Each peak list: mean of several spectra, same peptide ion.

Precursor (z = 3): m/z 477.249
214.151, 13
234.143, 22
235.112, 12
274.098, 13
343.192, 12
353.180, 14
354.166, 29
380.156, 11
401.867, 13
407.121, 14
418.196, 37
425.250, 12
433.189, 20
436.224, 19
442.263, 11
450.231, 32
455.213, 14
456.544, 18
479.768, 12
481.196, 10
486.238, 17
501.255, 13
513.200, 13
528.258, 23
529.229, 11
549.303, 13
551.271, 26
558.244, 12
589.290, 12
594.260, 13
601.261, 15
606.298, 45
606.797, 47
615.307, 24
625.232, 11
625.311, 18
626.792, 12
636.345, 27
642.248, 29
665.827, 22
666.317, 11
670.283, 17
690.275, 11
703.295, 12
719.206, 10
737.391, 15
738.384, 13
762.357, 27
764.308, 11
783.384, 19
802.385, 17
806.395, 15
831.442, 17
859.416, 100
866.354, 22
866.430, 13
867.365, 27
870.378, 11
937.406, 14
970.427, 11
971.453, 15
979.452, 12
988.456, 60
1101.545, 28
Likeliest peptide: VTQIEPHDYISK
Estimated confidence: very strong
Next best: nothing close
Modified residues: none; Elemental formula: C64H100N16O21; Calculated mass: 1428.7249 Da; Matched intensity: 40%
Fragment annotation:
214.151, 13 <n/a>
234.143, 22 <y2>
235.112, 12 <n/a>
274.098, 13 <n/a>
343.192, 12 <int TQI>
353.180, 14 <n/a>
354.166, 29 <n/a>
380.156, 11 <n/a>
401.867, 13 <n/a>
407.121, 14 <n/a>
418.196, 37 <n/a>
425.250, 12 <n/a>
433.189, 20 <n/a>
436.224, 19 <n/a>
442.263, 11 <b4>
450.231, 32 <n/a>
455.213, 14 <n/a>
456.544, 18 <n/a>
479.768, 12 <n/a>
481.196, 10 <n/a>
486.238, 17 <n/a>
501.255, 13 <n/a>
513.200, 13 <int PHDY>
528.258, 23 <n/a>
529.229, 11 <int HDYI>
549.303, 13 <n/a>
551.271, 26 <y9^2>
558.244, 12 <n/a>
589.290, 12 <n/a>
594.260, 13 <n/a>
601.261, 15 <n/a>
606.298, 45 <y10-18^2>
606.797, 47 <y10-17^2>
615.307, 24 <y10^2>
625.232, 11 <n/a>
625.311, 18 <y5>
626.792, 12 <n/a>
636.345, 27 <n/a>
642.248, 29 <n/a>
665.827, 22 <y11^2>
666.317, 11 <y11^2 iso1>
670.283, 17 <n/a>
690.275, 11 <n/a>
703.295, 12 <n/a>
719.206, 10 <n/a>
737.391, 15 <n/a>
738.384, 13 <n/a>
762.357, 27 <y6>
764.308, 11 <n/a>
783.384, 19 <n/a>
802.385, 17 <n/a>
806.395, 15 <n/a>
831.442, 17 <n/a>
859.416, 100 <y7>
866.354, 22 <n/a>
866.430, 13 <n/a>
867.365, 27 <n/a>
870.378, 11 <n/a>
937.406, 14 <n/a>
970.427, 11 <y8-18>
971.453, 15 <y8-17>
979.452, 12 <n/a>
988.456, 60 <y8>
1101.545, 28 <y9>

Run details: The sample was sourced from Zea mays. Fragmentation by CID.